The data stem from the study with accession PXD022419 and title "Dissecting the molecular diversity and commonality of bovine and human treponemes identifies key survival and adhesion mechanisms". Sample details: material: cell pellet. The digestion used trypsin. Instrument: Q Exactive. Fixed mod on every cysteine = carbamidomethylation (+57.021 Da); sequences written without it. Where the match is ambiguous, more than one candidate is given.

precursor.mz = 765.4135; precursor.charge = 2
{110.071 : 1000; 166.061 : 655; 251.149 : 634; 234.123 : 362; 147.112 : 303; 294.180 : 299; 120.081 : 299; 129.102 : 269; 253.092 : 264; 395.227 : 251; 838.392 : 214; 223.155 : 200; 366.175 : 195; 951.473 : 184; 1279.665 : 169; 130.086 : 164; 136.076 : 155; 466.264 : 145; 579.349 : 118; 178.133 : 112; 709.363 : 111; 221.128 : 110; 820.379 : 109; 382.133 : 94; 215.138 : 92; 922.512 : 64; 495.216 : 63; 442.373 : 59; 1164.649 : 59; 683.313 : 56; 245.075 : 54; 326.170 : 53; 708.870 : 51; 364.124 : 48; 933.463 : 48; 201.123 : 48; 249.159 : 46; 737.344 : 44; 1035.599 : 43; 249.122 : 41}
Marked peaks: {"y1": 147.112, "y2": 294.180, "y3": 395.227, "y4": 466.264, "y5": 579.349, "y8": 922.512, "y9": 1035.599, "y10": 1164.649, "y11": 1279.665, "y12(2+)": 708.870, "b2": 251.149, "b3": 366.175, "b4": 495.216, "b6": 737.344, "b7": 838.392, "b8": 951.473, "y1-H2O": 129.102, "y1-NH3": 130.086, "b7-H2O": 820.379, "b8-H2O": 933.463, "a2": 223.155, "internal TL": 215.138, "internal TF-CO": 221.128, "internal DE": 245.075, "internal TF": 249.122, "internal HD": 253.092, "internal HDE-H2O": 364.124, "internal HDE": 382.133, "H immonium": 110.071, "F immonium": 120.081}
Likeliest peptide: IHDELETLLATFK
Conf.: 99%
Also possible: none close
Modifications: none
Theoretical neutral mass: 1528.8137 Da
Precursor error: -0.8 ppm
Explained intensity: 77%
Cleavages seen: 12 of 12
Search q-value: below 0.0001
Stretches of unproven order: none